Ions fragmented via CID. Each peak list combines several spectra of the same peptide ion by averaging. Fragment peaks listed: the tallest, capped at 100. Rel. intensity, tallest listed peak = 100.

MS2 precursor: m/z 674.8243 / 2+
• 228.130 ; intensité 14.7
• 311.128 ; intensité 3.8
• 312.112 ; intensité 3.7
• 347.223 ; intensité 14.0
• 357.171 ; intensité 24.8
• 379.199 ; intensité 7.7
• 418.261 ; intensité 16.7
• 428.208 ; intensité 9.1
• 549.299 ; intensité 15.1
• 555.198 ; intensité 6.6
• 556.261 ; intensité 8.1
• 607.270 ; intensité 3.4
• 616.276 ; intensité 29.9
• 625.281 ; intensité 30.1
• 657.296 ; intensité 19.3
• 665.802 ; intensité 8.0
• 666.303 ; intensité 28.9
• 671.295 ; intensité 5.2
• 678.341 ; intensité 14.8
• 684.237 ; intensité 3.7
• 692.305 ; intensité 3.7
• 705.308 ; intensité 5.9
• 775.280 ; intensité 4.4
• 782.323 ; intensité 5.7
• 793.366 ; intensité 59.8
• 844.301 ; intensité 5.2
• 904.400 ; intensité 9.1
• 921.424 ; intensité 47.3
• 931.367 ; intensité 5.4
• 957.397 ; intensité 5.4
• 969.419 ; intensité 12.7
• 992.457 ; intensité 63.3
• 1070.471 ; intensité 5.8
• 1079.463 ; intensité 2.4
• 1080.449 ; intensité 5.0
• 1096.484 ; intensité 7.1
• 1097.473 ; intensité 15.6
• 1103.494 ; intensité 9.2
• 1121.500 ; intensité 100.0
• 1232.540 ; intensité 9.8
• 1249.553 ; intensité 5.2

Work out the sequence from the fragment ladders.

The precursor ion at m/z 674.8243 carries charge 2+, so its neutral mass is 1347.634 Da.

Reading from the C-terminal end, the y series starts at water plus a proton (19.018):
y? 347.223: +328.205 = an unread stretch
y? 418.261: +71.038 = A
y? 549.299: +131.038 = M
y? 678.341: +129.042 = E
y? 793.366: +115.025 = D
y? 921.424: +128.058 = Q
y? 992.457: +71.033 = A
y? 1121.500: +129.043 = E
y? 1249.553: +128.053 = Q
Remaining mass between the last y ion and MH+: 99.09 = V

b series read N-terminus first; origin at a proton (1.007):
b2 228.130: +227.123 = a gap (could be A + R, or L/I + N, or Q + V, in either order)
b3 357.171: +129.041 = E
b4 428.208: +71.037 = A
b5 556.261: +128.053 = Q
b6 671.295: +115.034 = D
b8 931.367: +260.072 = a gap (could be E + M, in either order)

So far the sequence reads VQEAQDEMA<gap 328.205>, with masses in place of the unread parts.

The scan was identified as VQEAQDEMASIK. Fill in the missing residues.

Gap 328.205 -> SIK (328.211)
Calculated mass 1347.634 Da; observed 1347.634 Da.

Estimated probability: 99%
Labelled peaks:
- b2, 228.130
- y3, 347.223
- b3, 357.171
- y4, 418.261
- b4, 428.208
- y5, 549.299
- b5, 556.261
- y11-H2O^2, 616.276
- y11^2, 625.281
- precursor-H2O^2, 665.802
- precursor-NH3^2, 666.303
- b6, 671.295
- y6, 678.341
- b7-H2O, 782.323
- y7, 793.366
- y8-NH3, 904.400
- y8, 921.424
- b8, 931.367
- y9, 992.457
- y10-H2O, 1103.494
- y10, 1121.500
- y11-NH3, 1232.540
- y11, 1249.553